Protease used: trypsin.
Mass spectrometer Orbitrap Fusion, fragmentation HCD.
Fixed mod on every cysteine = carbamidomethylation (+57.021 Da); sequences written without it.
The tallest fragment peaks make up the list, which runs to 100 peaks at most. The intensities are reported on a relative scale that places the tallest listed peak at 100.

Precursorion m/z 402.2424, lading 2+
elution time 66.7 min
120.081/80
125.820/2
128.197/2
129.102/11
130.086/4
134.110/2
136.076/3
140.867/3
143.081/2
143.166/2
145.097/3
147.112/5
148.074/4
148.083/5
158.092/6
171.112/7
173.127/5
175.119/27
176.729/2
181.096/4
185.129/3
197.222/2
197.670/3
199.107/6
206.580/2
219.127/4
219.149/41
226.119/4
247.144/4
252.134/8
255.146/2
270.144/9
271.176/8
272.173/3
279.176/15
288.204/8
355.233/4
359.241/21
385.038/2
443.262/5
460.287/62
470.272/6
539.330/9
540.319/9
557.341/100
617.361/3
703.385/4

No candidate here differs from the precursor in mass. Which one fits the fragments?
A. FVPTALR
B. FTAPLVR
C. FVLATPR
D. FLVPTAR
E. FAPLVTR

Answer: A (FVPTALR). Per candidate, the matched b and y ions number 7 for A, 1 for B, 5 for C, 1 for D and 1 for E.

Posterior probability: 0.95
Fragment ions: 120.081: Imm-F; 158.092: y1-NH3; 171.112: int PT-CO; 175.119: y1; 181.096: int PT-H2O; 185.129: int AL; 199.107: int PT; 219.149: a2; 247.144: b2; 252.134: int PTA-H2O; 270.144: int PTA; 271.176: y2-NH3; 279.176: y5 2+; 288.204: y2; 359.241: y3; 443.262: y4-NH3; 460.287: y4; 539.330: y5-H2O; 540.319: y5-NH3; 557.341: y5